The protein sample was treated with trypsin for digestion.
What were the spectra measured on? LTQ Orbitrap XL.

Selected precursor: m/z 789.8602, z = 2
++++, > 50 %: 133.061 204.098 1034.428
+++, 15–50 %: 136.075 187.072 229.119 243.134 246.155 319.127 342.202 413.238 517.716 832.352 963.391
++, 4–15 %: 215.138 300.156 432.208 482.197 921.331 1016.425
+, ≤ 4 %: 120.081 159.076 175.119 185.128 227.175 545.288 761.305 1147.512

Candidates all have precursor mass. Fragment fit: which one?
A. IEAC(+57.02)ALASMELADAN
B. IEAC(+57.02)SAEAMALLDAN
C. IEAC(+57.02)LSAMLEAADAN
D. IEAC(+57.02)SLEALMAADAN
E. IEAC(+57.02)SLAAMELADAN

Best fit: B
b and y ions with a match: 4 for A, 11 for B, 4 for C, 4 for D and 4 for E.

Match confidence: very high, 99%
Fragment annotation: y1 = 133.061; b10 = 1034.428; y2 = 204.098; y2-NH3 = 187.072; b8 = 832.352; int(LLD) = 342.202; int(LD) = 229.119; b9 = 963.391; y3 = 319.127; b2 = 243.134; int(ALLD) = 413.238; int(LDA) = 300.156; a2 = 215.138; y4 = 432.208; b10-H2O = 1016.425; int(SA) = 159.076; b11 = 1147.512; b7 = 761.305; int(AL) = 185.128; int(LL) = 227.175; y5 = 545.288